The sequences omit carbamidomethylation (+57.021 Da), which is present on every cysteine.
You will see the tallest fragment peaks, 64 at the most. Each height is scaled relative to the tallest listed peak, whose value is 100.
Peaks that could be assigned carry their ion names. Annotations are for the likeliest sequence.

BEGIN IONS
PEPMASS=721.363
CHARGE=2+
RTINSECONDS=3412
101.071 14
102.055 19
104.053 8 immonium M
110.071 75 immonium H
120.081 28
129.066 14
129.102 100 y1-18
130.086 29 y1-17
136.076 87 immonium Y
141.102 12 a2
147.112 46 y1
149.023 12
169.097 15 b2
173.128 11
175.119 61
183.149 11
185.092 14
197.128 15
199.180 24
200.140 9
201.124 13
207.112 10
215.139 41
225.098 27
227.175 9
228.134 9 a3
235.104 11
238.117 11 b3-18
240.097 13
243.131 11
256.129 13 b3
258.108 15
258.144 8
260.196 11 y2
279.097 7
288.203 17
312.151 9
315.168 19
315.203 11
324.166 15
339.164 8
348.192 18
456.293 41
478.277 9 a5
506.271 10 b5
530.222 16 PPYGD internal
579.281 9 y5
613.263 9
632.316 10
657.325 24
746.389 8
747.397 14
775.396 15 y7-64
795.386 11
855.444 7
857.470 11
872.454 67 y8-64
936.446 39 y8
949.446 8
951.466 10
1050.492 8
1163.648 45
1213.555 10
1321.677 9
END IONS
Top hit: APSIHPPYGDM[+15.9949]IK
Confidence: 99%
Calculated monoisotopic mass: 1440.7071 Da; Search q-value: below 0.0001; Protein match: Putative histone h1/h5 (G4V6K8); Species: Schistosoma mansoni; Stretches of unproven order: A1-P2, I4-H5, P6-Y8, G9-M11

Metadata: Organism: Schistosoma mansoni. The sample: material: male posterior third (back end); time: adult, 45 days after mouse infection; sex: male. Protease for the digest: trypsin.